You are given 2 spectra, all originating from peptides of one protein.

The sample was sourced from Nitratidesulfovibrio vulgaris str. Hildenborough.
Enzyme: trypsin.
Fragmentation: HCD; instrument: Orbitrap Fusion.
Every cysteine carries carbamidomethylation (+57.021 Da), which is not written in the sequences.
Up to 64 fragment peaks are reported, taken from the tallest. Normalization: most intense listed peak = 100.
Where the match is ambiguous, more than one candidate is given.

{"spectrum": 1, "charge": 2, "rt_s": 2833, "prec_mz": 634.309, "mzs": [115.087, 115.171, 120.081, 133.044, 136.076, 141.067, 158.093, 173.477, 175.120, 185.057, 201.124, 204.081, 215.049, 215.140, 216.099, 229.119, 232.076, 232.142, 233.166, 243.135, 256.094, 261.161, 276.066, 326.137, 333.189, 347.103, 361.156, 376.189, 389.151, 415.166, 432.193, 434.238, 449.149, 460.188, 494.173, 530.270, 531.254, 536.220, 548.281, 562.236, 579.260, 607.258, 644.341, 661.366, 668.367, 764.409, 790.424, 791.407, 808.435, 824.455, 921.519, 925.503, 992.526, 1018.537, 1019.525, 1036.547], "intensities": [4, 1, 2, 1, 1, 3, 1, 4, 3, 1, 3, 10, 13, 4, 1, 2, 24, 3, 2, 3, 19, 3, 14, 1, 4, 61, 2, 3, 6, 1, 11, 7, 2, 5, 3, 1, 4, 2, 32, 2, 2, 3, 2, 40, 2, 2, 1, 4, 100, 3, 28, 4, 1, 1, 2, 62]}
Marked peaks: y1 +R at 175.12; y2 +G at 232.14; y3 +T at 333.19; y4 +T at 434.24; y5 +N at 548.28; y6 +I at 661.37; y7 +F at 808.44; y8 +I at 921.52; y9 +D at 1036.55; b2 +AC at 232.08; b3 +D at 347.10; b4 +I at 460.19; b5 +F at 607.26; y1-NH3 at 158.09; y5-H2O at 530.27; y5-NH3 at 531.25; y6-NH3 at 644.34; y7-H2O at 790.42; y7-NH3 at 791.41; y9-H2O at 1018.54; y9-NH3 at 1019.53; a2 at 204.08; a4 at 432.19; a5 at 579.26; internal DI-CO at 201.12; internal NT at 216.10; internal DI at 229.12; internal IF-CO at 233.17; internal IF at 261.16; internal CD at 276.07; internal DIF at 376.19; internal CDI at 389.15; internal CDIF at 536.22; immonium F at 120.08; immonium C(cam) at 133.04
Proposed peptide: ACDIFINTTGR
Confidence in the match: 0.99

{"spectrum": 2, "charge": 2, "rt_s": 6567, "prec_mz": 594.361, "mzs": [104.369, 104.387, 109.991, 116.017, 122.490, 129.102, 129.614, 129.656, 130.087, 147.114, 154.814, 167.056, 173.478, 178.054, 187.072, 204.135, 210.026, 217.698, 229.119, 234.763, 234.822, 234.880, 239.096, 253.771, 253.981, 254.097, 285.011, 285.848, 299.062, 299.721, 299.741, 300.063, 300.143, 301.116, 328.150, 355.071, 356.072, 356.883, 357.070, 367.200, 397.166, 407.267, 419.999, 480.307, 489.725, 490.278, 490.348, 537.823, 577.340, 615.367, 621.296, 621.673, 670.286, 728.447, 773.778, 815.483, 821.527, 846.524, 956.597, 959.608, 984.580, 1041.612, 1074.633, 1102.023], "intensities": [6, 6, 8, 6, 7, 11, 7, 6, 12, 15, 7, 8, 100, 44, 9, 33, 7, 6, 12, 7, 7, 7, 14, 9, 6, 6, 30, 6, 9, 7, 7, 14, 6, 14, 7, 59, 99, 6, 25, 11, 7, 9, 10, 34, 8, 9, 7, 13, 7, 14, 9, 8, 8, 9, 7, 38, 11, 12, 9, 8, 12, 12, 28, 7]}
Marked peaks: y1 +K at 147.11; y2 +G at 204.14; y3 +Y at 367.20; y5 +PI at 577.34; y7 +LR at 846.52; y8 +L at 959.61; y8²⁺ at 480.31; y9 +D at 1074.63; y9²⁺ at 537.82; b2 +LD at 229.12; b7 at 821.53; b9 +YG at 1041.61; y1-H2O at 129.10; y1-NH3 at 130.09
Proposed peptide: LDLLRPIYGK
Confidence in the match: 0.99
Apparently also in the isolation window: ADNASLAHLFK [z=2] - b2 at 187.07; b3 at 301.12; y3 at 407.27; y5 at 615.37; y6 at 728.45; y7 at 815.48

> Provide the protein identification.
S-adenosylmethionine synthase (metK, Q729A3).

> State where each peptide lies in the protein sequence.
ACDIFINTTGR (226-236), LDLLRPIYGK (351-360).

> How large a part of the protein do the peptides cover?
21 out of 391 residues (5%).